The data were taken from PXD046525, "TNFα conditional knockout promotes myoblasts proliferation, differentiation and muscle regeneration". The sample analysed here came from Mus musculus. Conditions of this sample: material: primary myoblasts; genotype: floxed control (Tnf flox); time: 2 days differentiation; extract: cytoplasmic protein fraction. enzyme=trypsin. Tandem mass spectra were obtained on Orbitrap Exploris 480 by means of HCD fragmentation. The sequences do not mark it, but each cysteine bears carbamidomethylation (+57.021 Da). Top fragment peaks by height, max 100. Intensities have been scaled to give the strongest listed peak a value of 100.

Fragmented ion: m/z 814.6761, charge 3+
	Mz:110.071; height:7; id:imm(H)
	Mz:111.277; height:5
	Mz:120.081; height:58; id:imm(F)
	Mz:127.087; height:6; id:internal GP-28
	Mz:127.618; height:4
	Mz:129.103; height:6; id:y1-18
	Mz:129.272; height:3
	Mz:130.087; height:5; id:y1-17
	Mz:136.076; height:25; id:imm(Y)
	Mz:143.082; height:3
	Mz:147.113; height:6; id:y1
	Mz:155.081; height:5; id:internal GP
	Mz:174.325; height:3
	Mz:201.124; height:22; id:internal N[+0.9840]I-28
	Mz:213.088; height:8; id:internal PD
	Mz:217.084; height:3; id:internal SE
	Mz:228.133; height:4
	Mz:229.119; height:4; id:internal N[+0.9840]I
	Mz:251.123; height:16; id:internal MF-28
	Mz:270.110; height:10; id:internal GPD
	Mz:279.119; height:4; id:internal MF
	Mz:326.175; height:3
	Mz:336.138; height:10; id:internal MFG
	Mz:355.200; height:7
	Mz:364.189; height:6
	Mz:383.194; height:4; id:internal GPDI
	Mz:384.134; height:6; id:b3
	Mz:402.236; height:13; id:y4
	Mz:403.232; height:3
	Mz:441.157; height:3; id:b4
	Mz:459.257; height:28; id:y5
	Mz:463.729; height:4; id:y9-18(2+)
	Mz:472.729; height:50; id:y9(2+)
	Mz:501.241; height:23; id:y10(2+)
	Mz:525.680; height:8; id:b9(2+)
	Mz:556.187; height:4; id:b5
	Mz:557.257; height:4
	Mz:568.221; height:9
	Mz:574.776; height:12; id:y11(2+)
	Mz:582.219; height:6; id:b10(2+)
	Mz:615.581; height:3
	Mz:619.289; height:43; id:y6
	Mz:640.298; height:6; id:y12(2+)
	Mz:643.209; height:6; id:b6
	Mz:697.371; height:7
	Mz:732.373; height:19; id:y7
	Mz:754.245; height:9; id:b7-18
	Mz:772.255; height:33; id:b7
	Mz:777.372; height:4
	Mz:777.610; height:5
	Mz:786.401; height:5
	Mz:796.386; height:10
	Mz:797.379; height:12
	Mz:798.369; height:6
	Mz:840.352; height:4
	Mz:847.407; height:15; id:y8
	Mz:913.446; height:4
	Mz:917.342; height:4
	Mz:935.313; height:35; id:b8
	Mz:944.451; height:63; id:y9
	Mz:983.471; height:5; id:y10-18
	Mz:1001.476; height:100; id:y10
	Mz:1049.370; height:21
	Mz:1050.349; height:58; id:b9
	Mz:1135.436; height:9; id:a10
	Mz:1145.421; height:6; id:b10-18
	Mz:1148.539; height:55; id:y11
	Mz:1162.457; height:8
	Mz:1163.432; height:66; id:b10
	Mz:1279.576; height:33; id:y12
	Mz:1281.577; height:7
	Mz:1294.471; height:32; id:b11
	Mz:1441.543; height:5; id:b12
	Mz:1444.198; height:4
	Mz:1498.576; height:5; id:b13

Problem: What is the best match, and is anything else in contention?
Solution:
1. DMHGDSEYN[+0.9840]IMFGPDICGPGTK: confident, 99%

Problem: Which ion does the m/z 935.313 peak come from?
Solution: Ion: b8. m/z: 935.313. Corresponds to the first 8 residues (DMHGDSEY), charge 1+.

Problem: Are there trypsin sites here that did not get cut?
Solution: No site was missed.

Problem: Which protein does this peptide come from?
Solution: Calreticulin (Calr, P14211), residues 121 to 142.

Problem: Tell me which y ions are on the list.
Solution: y1, y4, y5, y6, y7, y8, y9, y10, y11 and y12.